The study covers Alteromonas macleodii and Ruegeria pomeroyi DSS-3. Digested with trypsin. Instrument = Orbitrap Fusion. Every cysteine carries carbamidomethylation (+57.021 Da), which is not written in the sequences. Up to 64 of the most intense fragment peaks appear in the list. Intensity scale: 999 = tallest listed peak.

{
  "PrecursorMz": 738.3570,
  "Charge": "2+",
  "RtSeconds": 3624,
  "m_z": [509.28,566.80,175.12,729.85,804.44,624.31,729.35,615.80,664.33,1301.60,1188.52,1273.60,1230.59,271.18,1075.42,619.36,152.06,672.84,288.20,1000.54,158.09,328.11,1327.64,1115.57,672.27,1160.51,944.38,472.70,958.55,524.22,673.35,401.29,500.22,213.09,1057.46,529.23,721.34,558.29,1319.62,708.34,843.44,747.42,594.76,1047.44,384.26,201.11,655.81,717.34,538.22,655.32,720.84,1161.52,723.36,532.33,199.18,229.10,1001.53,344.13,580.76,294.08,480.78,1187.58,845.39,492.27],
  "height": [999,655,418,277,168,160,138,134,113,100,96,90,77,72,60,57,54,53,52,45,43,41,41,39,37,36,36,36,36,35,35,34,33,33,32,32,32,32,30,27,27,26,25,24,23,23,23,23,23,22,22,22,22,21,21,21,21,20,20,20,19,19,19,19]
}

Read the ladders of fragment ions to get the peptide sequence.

Precursor at m/z 738.3570 and 2+, hence neutral mass 1474.699 Da.

y-ion ladder, read starting at the C-terminus, from H2O plus a proton (19.018):
y1 175.12: +156.10 = R
y2 288.20: +113.08 = L/I
y3 401.29: +113.09 = L/I
y4 532.33: +131.04 = M
y5 619.36: +87.03 = S
y6 747.42: +128.06 = Q
y7 804.44: +57.02 = G
Beyond the last y ion, up to the whole peptide (MH+): 671.27 = unidentified residues

b series from the N-terminal end, starting value H+ (1.007):
b2 229.10: +228.09 = a gap, perhaps D + L/I, or E + V, or M + P, or N + N
b3 344.13: +115.03 = D
b(n) 672.27: +328.14 = unidentified residues
b(n) 1075.42: +403.15 = unidentified residues
b(n) 1188.52: +113.10 = L/I
b(n) 1301.60: +113.08 = L/I
Delta mass, final b ion to full peptide (MH+ minus water): 156.10 = R

So far the sequence reads (228.09 Da)D(328.14 Da)GQSMLLR, with masses in place of the unread parts. L = Leu or Ile.

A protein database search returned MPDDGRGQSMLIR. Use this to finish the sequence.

228.09 Da is MP, whose residues add up to 228.093.
328.14 Da is DGR, whose residues add up to 328.150.
The peptide's calculated mass is 1474.702 Da.

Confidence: confident, 99%
Identified fragments:
158.09 → y1-NH3
175.12 → y1
201.11 → a2
213.09 → PD internal
229.10 → b2
271.18 → y2-NH3
288.20 → y2
328.11 → PDD internal
344.13 → b3
384.26 → y3-NH3
401.29 → y3
472.70 → b9(2+)
480.78 → y8(2+)
509.28 → y9(2+)
532.33 → y4
538.22 → b10(2+)
566.80 → y10(2+)
594.76 → b11(2+)
615.80 → y11-NH3(2+)
619.36 → y5
624.31 → y11(2+)
664.33 → y12-NH3(2+)
672.27 → b6
672.84 → y12(2+)
729.35 → precursor-H2O(2+)
729.85 → precursor-NH3(2+)
747.42 → y6
804.44 → y7
1000.54 → y9-NH3
1047.44 → a10
1075.42 → b10
1115.57 → y10-NH3
1188.52 → b11
1230.59 → y11-NH3
1273.60 → a12
1301.60 → b12
1327.64 → y12-NH3